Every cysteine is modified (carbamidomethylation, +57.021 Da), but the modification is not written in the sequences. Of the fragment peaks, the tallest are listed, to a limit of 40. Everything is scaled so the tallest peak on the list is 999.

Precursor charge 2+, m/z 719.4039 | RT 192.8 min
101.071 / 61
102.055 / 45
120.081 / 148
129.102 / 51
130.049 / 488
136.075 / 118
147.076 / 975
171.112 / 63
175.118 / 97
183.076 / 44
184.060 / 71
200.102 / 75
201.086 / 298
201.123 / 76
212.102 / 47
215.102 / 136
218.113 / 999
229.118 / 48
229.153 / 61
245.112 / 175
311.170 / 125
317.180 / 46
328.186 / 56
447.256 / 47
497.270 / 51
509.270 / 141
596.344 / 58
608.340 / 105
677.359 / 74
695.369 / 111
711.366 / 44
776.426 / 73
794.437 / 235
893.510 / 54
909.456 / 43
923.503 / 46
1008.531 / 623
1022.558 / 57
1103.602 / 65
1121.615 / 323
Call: VPTPNVSVVDLVAQ (prob. 99%)
Molecular formula: C64H108N16O21; Mass error: +4.0 ppm; Share of listed intensity explained: 83%; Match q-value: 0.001; Peptide ends: one end was not made by the enzyme; Order not shown by the fragments: V1-N5
Annotation: y2 218.113; y1 147.076; b10 1008.531; y1-NH3 130.049; b11 1121.615; y2-NH3 201.086; b8 794.437; b5 509.270; internal-VD 215.102; internal-PNV 311.170; b7 695.369; b6 608.340; internal-DL-CO 201.123; y2-H2O 200.102; b7-H2O 677.359; b8-H2O 776.426; b11-H2O 1103.602; internal-VA 171.112; Q immonium 101.071; internal-VDL 328.186; b9 893.510; internal-PNVSV 497.270; internal-DL 229.118; internal-PN 212.102; y3 317.180

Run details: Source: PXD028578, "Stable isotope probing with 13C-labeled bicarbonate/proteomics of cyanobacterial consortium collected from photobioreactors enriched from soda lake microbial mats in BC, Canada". Sample source (organism): Phormidium sp. OSCR. Stable isotope probing with 13C-bicarbonate combined with metaproteomics was used to follow carbon transfer from the cyanobacterium Candidatus Phormidium alkaliphilum to heterotrophic members of an alkaliphilic soda-lake consortium. Cultures from a stirred photobioreactor received 2% 13C bicarbonate under a 16:8 h light:dark cycle. Samples were taken initially and at the end of each day and night over two days. Proteins were subjected to digestion with trypsin. MS2 spectra: HCD, acquired on Q Exactive.